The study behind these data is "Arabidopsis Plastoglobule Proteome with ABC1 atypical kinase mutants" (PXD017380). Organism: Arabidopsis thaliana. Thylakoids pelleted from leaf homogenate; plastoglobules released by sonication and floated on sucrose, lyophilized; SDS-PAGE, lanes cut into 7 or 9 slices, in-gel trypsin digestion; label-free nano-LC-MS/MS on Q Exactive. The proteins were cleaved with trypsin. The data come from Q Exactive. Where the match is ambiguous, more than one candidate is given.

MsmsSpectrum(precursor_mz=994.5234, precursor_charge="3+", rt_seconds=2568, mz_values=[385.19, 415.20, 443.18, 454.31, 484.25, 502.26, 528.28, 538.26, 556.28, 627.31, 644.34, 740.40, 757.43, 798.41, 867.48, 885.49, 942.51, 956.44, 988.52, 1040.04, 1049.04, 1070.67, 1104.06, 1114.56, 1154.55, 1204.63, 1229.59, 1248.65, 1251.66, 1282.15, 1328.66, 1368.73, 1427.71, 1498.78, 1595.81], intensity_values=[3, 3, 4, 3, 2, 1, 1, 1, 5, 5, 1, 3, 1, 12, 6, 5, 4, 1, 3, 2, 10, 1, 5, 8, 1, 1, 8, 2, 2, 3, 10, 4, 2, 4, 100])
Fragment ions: {"y14": 1595.81, "y14^2": 798.41, "y11": 1328.66, "y19^2": 1049.04, "y9": 1114.56, "y10": 1229.59, "b8-H2O": 867.48, "y20-H2O^2": 1104.06, "b6-NH3": 627.31, "b8": 885.49, "b5-NH3": 556.28, "y7": 942.51, "y13": 1498.78, "b13-H2O": 1368.73, "prec-H2O^3": 988.52, "b7-NH3": 740.40, "y12": 1427.71, "y19-H2O^2": 1040.04, "b7": 757.43, "y4": 538.26, "b6": 644.34}
Best candidate: QPAYLALQPFGTVPAVVDGDYKIFESR (confidence 90%)
Theoretical neutral mass: 2980.5335 Da
Error: +5.0 ppm
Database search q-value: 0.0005
Taxon: Arabidopsis thaliana